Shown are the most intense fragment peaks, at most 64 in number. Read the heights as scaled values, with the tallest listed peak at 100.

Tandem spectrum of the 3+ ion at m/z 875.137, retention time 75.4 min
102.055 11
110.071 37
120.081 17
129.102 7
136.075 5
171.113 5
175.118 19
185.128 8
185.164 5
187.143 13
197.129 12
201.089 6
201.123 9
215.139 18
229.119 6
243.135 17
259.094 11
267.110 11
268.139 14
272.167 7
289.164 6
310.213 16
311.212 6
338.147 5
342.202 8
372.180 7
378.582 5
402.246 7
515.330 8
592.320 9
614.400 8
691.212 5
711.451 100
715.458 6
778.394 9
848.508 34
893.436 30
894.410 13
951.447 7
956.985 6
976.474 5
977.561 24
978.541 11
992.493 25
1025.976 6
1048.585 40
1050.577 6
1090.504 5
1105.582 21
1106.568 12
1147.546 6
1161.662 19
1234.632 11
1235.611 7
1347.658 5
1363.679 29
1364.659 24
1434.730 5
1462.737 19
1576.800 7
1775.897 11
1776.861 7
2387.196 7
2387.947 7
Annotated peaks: y1 (175.118), y2 (289.164), y3 (402.246), y4 (515.330), y5 (614.400), y6 (711.451), y7 (848.508), y8 (977.561), y9 (1048.585), y10 (1161.662), b2 (268.139), b5 (592.320), b6 (778.394), b7 (893.436), b8 (992.493), b9 (1105.582), b10 (1234.632), b11 (1363.679), b12 (1462.737), b15 (1775.897), b16²⁺ (956.985), a12 (1434.730), IA internal (185.128), PV internal (197.129), AE internal (201.089), EV-CO internal (201.123), LE-CO internal (215.139), EV internal (229.119), LE internal (243.135), EE internal (259.094), EH internal (267.110), PVL internal (310.213), AEH internal (338.147), VLE internal (342.202), immonium E (102.055), immonium H (110.071)
Top hit: [Gln->pyro-Glu]-QRPQVWDVLEEVIAEHPVLLNR [0.99]
Modified residues: cyclisation to pyroglutamate on the N-terminus; Elemental formula: C119H187N33O34; Monoisotopic mass: 2622.3918 Da; Matched intensity: 74%; Measured neutral mass: 2622.389 Da; Order taken from the database: Q1-R2, P3-V5

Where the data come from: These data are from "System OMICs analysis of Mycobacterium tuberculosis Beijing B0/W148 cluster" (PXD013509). The sample was sourced from Mycobacterium tuberculosis. Cells grown statically in Middlebrook 7H9 with OADC, bead-beating lysis, SDS/DTT, 1D SDS-PAGE, in-gel trypsin digestion (fractionated or total load), C18 cleanup; nano-LC C18 with Q Exactive HF, data-dependent top-25 HCD. The proteins underwent trypsin digestion.